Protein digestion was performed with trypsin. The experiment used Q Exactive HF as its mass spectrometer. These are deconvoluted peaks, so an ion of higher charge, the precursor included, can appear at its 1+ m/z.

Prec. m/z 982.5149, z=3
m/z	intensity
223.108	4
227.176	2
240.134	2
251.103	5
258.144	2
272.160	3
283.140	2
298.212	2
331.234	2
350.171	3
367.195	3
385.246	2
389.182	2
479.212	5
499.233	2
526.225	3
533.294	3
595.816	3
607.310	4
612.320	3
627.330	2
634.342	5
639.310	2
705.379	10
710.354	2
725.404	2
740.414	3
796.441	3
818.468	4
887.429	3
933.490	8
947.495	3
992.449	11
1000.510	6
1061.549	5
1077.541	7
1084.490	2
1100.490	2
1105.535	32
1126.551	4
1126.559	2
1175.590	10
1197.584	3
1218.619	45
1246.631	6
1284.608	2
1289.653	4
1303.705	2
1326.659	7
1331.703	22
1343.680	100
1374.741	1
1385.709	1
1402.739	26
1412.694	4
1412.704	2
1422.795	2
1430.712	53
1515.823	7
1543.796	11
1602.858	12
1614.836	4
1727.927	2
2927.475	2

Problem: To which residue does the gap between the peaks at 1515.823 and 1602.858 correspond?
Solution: Observed 87.035, residue mass 87.032, matched to serine (S).

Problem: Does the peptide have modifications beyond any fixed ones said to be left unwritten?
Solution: Yes, modified as follows: carbamidomethylation on C8.

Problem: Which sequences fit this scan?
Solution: SYIEKPNC(cam)IILAISPANQDLATSDAIK
Match probability: 99%

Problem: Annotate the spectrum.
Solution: 331.234 -> y3 | 533.294 -> y5 | 634.342 -> y6 | 705.379 -> y7 | 818.468 -> y8 | 933.490 -> y9 | 1061.549 -> y10 | 1175.590 -> y11 | 1246.631 -> y12 | 1343.680 -> y13 | 1430.712 -> y14 | 1543.796 -> y15 | 1614.836 -> y16 | 1727.927 -> y17 | 251.103 -> b2 | 992.449 -> b8 | 1105.535 -> b9 | 1218.619 -> b10 | 1331.703 -> b11 | 1402.739 -> b12 | 1515.823 -> b13 | 1602.858 -> b14 | 258.144 -> y5-H2O^2+ | 1326.659 -> y13-NH3 | 1412.704 -> y14-H2O | 1385.709 -> b12-NH3 | 223.108 -> a2 | 1077.541 -> a9 | 1303.705 -> a11 | 1374.741 -> a12 | 227.176 -> int(II) | 272.160 -> int(AIS) | 283.140 -> int(PAN) | 298.212 -> int(ILA) | 385.246 -> int(LAIS) | 526.225 -> int(PANQD) | 639.310 -> int(PANQDL)

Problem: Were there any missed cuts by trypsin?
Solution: Count: 0.

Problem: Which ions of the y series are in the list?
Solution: y3, y5, y6, y7, y8, y9, y10, y11, y12, y13, y14, y15, y16 and y17.

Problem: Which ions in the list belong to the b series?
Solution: b2, b8, b9, b10, b11, b12, b13 and b14.

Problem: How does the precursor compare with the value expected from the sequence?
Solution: Theory gives m/z 982.5145; the error is then +0.4 ppm.